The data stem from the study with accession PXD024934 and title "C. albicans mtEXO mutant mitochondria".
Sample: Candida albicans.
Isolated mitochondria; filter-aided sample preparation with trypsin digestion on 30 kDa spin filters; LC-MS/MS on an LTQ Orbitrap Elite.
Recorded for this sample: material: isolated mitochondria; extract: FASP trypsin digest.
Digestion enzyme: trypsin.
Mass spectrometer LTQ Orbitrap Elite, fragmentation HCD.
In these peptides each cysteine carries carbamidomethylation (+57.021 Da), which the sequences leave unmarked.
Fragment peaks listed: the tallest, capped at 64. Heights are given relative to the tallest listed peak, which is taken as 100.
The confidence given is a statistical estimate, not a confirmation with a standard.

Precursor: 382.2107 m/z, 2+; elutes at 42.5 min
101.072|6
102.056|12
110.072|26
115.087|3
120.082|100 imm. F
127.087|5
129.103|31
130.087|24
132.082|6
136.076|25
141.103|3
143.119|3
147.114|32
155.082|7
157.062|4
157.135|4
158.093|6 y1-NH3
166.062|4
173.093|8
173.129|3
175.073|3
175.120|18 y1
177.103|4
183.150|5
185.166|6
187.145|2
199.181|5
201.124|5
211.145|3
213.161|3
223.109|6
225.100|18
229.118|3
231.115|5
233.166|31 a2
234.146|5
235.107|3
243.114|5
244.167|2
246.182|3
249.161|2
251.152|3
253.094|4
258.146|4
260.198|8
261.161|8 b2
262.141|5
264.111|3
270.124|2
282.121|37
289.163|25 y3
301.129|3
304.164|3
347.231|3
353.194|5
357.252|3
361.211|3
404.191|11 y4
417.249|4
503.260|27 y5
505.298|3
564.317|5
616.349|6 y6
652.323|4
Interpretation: FLVDGGR
Estimated confidence: almost certain, 99%
Chemical formula: C34H54N10O10 | Bond coverage: 5 of 6 | Neutral mass: 762.407 Da | Order not fixed by the main ion series: none